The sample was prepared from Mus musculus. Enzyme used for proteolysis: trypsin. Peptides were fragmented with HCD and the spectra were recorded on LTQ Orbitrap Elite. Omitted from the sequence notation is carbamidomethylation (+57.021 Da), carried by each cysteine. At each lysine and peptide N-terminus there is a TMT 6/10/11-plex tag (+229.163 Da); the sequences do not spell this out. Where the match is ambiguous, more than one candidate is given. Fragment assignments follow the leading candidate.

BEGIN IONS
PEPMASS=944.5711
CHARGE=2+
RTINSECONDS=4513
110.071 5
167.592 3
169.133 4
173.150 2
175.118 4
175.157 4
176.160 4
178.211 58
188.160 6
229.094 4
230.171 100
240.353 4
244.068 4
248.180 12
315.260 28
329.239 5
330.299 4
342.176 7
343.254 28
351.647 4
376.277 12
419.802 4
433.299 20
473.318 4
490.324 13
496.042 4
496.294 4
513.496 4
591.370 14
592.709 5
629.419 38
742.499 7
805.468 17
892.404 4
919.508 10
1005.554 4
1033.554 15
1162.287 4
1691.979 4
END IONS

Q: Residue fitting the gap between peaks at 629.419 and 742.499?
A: The gap equals 113.080 and corresponds to leucine or isoleucine (L/I), which has a residue mass of 113.084.

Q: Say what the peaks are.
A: 376.277 y1 +K, 433.299 y2 +G, 629.419 y4 +PV, 742.499 y5 +L, 343.254 b1 +I, 490.324 b2 +F, 591.370 b3 +T, 805.468 b5 +VD, 919.508 b6 +N, 1033.554 b7 +N, 315.260 a1, 1005.554 a7, 229.094 int. NN, 342.176 int. NNL, 230.171 intact tag

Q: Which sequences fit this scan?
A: IFTVDNNLLPVGK
Reliability: 99%

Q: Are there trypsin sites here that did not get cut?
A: No, none.